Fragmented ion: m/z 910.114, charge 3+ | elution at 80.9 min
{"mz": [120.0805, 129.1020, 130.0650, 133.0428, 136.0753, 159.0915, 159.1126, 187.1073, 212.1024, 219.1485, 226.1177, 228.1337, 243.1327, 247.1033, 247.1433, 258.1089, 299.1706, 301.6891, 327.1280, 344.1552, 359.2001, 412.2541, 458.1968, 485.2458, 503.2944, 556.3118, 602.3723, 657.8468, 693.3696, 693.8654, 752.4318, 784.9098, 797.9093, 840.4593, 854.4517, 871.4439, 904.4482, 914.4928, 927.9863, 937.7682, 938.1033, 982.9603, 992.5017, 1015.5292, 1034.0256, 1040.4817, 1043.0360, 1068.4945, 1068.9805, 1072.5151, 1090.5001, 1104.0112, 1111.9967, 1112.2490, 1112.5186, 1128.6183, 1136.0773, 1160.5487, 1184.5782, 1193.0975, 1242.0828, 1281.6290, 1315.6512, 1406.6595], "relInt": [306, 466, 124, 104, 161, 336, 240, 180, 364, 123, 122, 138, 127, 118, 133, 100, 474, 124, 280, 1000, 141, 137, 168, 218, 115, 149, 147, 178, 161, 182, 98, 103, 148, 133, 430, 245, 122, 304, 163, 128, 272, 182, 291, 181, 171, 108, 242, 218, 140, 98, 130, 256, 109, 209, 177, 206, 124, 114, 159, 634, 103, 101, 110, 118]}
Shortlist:
  LNALKPDNRIESEGGFIETWNPNN 99%
PTMs: none
Molecular formula: C119H182N34O40
Share of listed intensity explained: 44%
Bonds covered: 12 of 23
Observed mass: 2727.320 Da
Specificity: one end was not made by the enzyme
Residues the ladder does not order: L1-N2, K5-D7, N8-G15
Identified fragments:
y(2)	247.1033
y(3)	344.1552
y(4)	458.1968
b(2)	228.1337
b(3)	299.1706
b(4)	412.2541
b(7)	752.4318
b(15)^2+	797.9093
b(16)^2+	871.4439
b(17)^2+	927.9863
b(18)^2+	992.5017
b(19)^2+	1043.0360
b(20)^2+	1136.0773
b(21)^2+	1193.0975
y(3)-NH3	327.1280
b(19)-H2O^2+	1034.0256
b(21)-NH3^2+	1184.5782
internal NP	212.1024
internal IE	243.1327
imm F	120.0805
imm W	159.0915

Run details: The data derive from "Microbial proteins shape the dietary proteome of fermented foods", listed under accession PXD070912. Metaproteomic survey of 17 fermented foods, each analysed in triplicate, to measure how much microbial protein contributes to the food proteome. This subset holds three tempeh runs. Experimental condition: material: tempeh; extract: SDS lysate, S-Trap tryptic peptides. Protein digestion was performed with trypsin. The spectra come from Orbitrap Exploris 480, and fragmentation was by HCD.